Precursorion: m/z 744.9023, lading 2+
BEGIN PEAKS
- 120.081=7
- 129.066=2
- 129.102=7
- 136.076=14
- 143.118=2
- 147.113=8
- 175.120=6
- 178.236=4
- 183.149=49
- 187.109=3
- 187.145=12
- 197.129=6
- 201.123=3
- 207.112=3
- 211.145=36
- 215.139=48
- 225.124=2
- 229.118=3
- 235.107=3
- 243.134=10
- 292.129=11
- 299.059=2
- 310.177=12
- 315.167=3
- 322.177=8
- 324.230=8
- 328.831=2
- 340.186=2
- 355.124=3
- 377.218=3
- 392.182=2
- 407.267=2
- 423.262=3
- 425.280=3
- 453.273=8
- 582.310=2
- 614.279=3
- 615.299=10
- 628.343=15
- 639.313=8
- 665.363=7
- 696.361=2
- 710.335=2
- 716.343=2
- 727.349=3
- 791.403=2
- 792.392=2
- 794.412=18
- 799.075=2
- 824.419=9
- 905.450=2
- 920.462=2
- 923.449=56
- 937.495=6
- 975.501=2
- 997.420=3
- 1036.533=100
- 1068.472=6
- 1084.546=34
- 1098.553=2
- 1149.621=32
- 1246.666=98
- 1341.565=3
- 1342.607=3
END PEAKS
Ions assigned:
y1-H2O	129.102
immonium Y	136.076
y1	147.113
internal IP-CO	183.149
internal IP	211.145
a2	215.139
b2-H2O	225.124
b2	243.134
y2	310.177
b3-H2O	322.177
internal IPL	324.230
b3	340.186
y3	423.262
a4	425.280
b4	453.273
y5	665.363
internal PLLEEN	696.361
y6	794.412
y7-H2O	905.450
b8-H2O	920.462
y7	923.449
y8	1036.533
y9	1149.621
y10	1246.666
Proposed sequence: EIPLLEENQLYK
Confidence: 99%
Also possible: none
Mods: none
Matched intensity: 73%
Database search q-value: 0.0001
Protein: Cell cycle checkpoint protein RAD17 isoform X1 (LOC113498911, A0A7E5W2W6)
Residues: 473-484
Precursor neutral mass: 1487.790 Da
Order not shown by the fragments: E1-I2, N8-Q9

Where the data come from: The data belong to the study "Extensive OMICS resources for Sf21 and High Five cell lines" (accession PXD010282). The study's record names Spodoptera frugiperda and Trichoplusia ni. Sample conditions: strain: High Five; material: cells; extract: tryptic peptides, high pH reversed-phase prefractionated; method: MaxQuant Andromeda peak list, HCD FTMS. enzyme=trypsin. Peaks come from MaxQuant's processed lists, in which most multiply charged fragments are given as 1+.